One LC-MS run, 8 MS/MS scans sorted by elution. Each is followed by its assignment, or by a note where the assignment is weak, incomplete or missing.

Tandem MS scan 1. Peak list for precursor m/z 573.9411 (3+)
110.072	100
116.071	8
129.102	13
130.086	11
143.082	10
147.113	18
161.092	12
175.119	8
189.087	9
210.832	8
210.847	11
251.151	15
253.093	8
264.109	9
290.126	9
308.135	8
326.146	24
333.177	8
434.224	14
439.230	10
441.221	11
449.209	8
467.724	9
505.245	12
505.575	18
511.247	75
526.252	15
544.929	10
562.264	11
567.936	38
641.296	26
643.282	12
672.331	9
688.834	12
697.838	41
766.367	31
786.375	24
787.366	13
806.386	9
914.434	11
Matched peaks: y1+ at 147.113, y3+ at 333.177, y4+ at 434.224, y6+ at 672.331, y7+ at 786.375, y8+ at 914.434, y9++ at 526.252, y11++ at 641.296, y12++ at 697.838, y13++ at 766.367, y13+++ at 511.247, y14+++ at 544.929, b2+ at 189.087, b3+ at 326.146, b4+ at 439.230, b7+ at 806.386, b8++ at 467.724, y1-H2O+ at 129.102, y1-NH3+ at 130.086, y8-NH3++ at 449.209, y12-H2O++ at 688.834, b3-H2O+ at 308.135, a2+ at 161.092, prec-H2O+++ at 567.936, internal HL at 251.151, immonium H at 110.072
Best candidate: STHLTEHQNTHTGEK (0.99)
Monoisotopic mass: 1718.7972 Da | Intensity explained: 79% | Measured neutral mass: 1718.801 Da

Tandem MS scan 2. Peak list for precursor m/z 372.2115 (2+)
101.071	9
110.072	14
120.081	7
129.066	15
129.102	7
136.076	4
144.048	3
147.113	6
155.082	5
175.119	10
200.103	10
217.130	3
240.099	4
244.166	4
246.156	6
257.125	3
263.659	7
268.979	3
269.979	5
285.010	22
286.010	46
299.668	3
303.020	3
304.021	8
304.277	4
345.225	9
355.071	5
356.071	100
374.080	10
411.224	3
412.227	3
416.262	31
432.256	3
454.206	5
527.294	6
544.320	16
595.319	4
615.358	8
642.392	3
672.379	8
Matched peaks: y1+ at 175.119, y2+ at 246.156, y3+ at 345.225, y4+ at 416.262, y5+ at 544.320, y6+ at 615.358, y7+ at 672.379, b2+ at 129.066, b3+ at 200.103, y5-NH3+ at 527.294, y6-NH3++ at 299.668, a2+ at 101.071, internal GAQ at 257.125
Best candidate: AGAQAVAR (0.98)
Monoisotopic mass: 742.4086 Da | Intensity explained: 32% | Measured neutral mass: 742.408 Da

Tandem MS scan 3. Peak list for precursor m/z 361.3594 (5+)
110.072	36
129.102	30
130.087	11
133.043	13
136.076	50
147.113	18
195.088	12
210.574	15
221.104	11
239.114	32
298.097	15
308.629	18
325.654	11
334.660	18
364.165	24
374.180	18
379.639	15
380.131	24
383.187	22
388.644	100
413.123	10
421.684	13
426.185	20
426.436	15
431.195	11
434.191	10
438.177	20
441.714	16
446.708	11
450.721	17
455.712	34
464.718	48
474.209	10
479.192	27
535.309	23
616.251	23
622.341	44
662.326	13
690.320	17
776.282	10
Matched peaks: y1+ at 147.113, y3+ at 364.165, y4+ at 479.192, y5+ at 616.251, y5++ at 308.629, y6+ at 776.282, y6++ at 388.644, y7++ at 438.177, y10+++ at 431.195, y11+++ at 474.209, b2+ at 239.114, b6++ at 334.660, b7++ at 383.187, b8++ at 464.718, y1-H2O+ at 129.102, y1-NH3+ at 130.087, y6-H2O++ at 379.639, y6-NH3++ at 380.131, b2-H2O+ at 221.104, b6-H2O++ at 325.654, b7-H2O++ at 374.180, b8-H2O++ at 455.712, internal C(cam)H at 298.097, internal C(cam)HD at 413.123, immonium H at 110.072, immonium C(cam) at 133.043, immonium Y at 136.076
Best candidate: THSGERPYVC(cam)HDC(cam)GK (0.99)
Monoisotopic mass: 1801.7624 Da | Intensity explained: 74% | Measured neutral mass: 1801.761 Da

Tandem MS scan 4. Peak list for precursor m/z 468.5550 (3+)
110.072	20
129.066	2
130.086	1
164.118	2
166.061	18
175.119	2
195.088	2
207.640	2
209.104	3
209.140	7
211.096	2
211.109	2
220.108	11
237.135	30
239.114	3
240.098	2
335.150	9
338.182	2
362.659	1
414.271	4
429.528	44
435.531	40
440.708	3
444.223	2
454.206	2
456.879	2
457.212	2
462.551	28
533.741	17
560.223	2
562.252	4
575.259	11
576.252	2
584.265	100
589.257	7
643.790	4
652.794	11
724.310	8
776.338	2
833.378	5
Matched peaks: y1+ at 175.119, y2+ at 335.150, y5+ at 724.310, y5++ at 362.659, y6++ at 440.708, y8++ at 533.741, y9++ at 584.265, y10++ at 652.794, y10+++ at 435.531, b2+ at 237.135, b3+ at 338.182, y9-H2O++ at 575.259, y10-H2O++ at 643.790, a2+ at 209.140, prec-H2O+++ at 462.551, internal HT at 239.114, internal TGER at 444.223, immonium H at 110.072
Best candidate: VHTGERPYEC(cam)R (0.99)
Monoisotopic mass: 1402.6412 Da | Intensity explained: 71% | Measured neutral mass: 1402.643 Da

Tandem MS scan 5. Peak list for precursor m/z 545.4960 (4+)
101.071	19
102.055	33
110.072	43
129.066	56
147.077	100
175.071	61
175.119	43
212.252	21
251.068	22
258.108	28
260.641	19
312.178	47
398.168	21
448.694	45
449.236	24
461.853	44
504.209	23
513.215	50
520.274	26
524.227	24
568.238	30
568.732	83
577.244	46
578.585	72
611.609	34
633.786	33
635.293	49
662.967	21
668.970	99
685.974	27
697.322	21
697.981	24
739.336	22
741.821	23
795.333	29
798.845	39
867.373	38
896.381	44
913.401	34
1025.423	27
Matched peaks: y1+ at 175.119, y2+ at 312.178, y3+ at 449.236, y4+ at 520.274, y4++ at 260.641, y6+ at 795.333, y6++ at 398.168, y7+ at 896.381, y7++ at 448.694, y8+ at 1025.423, y8++ at 513.215, y9++ at 577.244, y10++ at 633.786, y12++ at 741.821, y13++ at 798.845, y14++ at 867.373, y14+++ at 578.585, y15+++ at 611.609, y17+++ at 668.970, y18+++ at 697.981, b2+ at 175.071, b7+ at 697.322, b9+ at 913.401, y8-H2O++ at 504.209, y9-H2O++ at 568.238, y9-NH3++ at 568.732, b3-H2O+ at 258.108, a2+ at 147.077, immonium Q at 101.071, immonium E at 102.055, immonium H at 110.072
Best candidate: SSTAVHNSEIQETC(cam)DAHHR (0.99)
Monoisotopic mass: 2177.9508 Da | Intensity explained: 81% | Measured neutral mass: 2177.955 Da

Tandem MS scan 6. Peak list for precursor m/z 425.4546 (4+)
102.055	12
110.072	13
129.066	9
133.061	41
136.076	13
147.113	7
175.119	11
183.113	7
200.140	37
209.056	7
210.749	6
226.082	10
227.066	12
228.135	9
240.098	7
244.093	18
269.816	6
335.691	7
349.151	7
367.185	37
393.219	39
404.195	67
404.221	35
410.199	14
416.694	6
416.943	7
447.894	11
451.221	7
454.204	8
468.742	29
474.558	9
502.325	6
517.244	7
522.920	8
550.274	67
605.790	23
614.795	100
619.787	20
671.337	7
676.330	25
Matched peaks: y1+ at 175.119, y5++ at 335.691, y6++ at 404.221, y6+++ at 269.816, y7++ at 468.742, y8++ at 550.274, y8+++ at 367.185, y9++ at 614.795, y9+++ at 410.199, y10++ at 671.337, y10+++ at 447.894, b2+ at 244.093, y9-H2O++ at 605.790, b2-H2O+ at 226.082, b2-NH3+ at 227.066, internal NI-CO at 200.140, internal NI at 228.135, immonium E at 102.055, immonium H at 110.072, immonium Y at 136.076
Best candidate: DQNIEYEHQNPRR (0.99)
Monoisotopic mass: 1697.7870 Da | Intensity explained: 61% | Measured neutral mass: 1697.789 Da

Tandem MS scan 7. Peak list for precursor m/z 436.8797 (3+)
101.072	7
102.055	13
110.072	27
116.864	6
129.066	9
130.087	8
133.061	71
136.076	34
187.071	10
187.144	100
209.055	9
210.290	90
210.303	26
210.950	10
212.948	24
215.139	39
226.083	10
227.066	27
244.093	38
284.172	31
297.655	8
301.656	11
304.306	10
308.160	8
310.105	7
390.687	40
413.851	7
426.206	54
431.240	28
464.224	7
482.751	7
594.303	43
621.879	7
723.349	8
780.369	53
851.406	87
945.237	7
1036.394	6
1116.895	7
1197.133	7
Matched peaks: y2+ at 284.172, y3+ at 431.240, y4+ at 594.303, y4++ at 297.655, y5+ at 723.349, y6+ at 780.369, y6++ at 390.687, y7+ at 851.406, y7++ at 426.206, y8++ at 482.751, b2+ at 244.093, y1-NH3+ at 130.087, b2-H2O+ at 226.083, b2-NH3+ at 227.066, internal AG at 129.066, internal GE at 187.071, internal TL-CO at 187.144, internal TL at 215.139, immonium Q at 101.072, immonium E at 102.055, immonium H at 110.072, immonium Y at 136.076
Best candidate: N(deam)QTLAGEYFHK (0.60); else NQ(deam)TLAGEYFHK (0.35)
Measured neutral mass: 1307.617 Da

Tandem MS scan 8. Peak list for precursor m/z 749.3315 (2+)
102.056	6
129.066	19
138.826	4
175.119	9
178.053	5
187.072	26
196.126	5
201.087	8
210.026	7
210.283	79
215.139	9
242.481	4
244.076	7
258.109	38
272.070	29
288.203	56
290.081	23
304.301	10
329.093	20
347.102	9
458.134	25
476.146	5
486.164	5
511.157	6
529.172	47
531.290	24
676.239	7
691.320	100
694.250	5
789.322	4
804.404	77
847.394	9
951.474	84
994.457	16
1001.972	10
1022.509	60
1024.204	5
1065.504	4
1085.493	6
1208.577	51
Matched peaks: y1+ at 175.119, y2+ at 288.203, y5+ at 531.290, y6+ at 691.320, y7+ at 804.404, y8+ at 951.474, y9+ at 1022.509, y11+ at 1208.577, b2+ at 290.081, b3+ at 347.102, b4+ at 476.146, b6+ at 694.250, b2-H2O+ at 272.070, b3-H2O+ at 329.093, b4-H2O+ at 458.134, b5-H2O+ at 529.172, b6-H2O+ at 676.239, b7-H2O+ at 789.322, a1+ at 102.056, internal GA at 129.066, internal GE at 187.072, internal EA at 201.087, internal GEA at 258.109
Best candidate: EC(cam)GEAFIC(cam)GADLR (0.99)
Monoisotopic mass: 1496.6388 Da | Intensity explained: 79% | Measured neutral mass: 1496.648 Da

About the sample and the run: Material from Homo sapiens was analysed. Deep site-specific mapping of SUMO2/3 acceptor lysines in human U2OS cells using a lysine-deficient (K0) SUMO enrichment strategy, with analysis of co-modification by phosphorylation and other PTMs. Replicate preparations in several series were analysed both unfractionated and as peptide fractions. Experimental condition: strain: U2OS; material: cells; method: Q Exactive HF; fraction: F1. The sample was digested using trypsin. The peptide ions were fragmented by HCD.